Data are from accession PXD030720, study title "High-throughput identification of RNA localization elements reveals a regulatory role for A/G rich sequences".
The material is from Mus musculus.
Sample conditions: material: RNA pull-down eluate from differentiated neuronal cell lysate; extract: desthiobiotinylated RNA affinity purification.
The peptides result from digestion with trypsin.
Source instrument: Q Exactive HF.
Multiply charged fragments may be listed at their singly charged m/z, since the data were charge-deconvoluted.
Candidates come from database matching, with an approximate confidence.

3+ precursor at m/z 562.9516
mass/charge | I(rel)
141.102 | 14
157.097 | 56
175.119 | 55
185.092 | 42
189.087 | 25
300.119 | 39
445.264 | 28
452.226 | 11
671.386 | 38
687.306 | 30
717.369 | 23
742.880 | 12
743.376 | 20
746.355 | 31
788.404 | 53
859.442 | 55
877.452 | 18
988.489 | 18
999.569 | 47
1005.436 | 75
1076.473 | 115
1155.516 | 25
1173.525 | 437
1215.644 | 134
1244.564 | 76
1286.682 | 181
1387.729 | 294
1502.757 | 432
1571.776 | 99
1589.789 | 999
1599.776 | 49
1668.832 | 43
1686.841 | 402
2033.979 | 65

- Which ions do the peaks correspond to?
  175.12 y1 +R, 671.39 y6, 999.57 y9 +ATR, 1215.64 y11 +SE, 1286.68 y12 +A, 1387.73 y13 +T, 1502.76 y14 +D, 1589.79 y15 +S, 185.09 b2 +PS, 300.12 b3 +D, 742.88 y14-H2O++, 743.38 y14-NH3++, 1571.78 y15-H2O, 157.10 a2, 1686.84 prec

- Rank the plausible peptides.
  PSDTASEATRPATLNR
Posterior probability: 0.99

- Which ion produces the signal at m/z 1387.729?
  The signal at m/z 1387.729 is annotated y13: the last 13 residues (TASEATRPATLNR), charge 1+.

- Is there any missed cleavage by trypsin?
  The peptide contains none.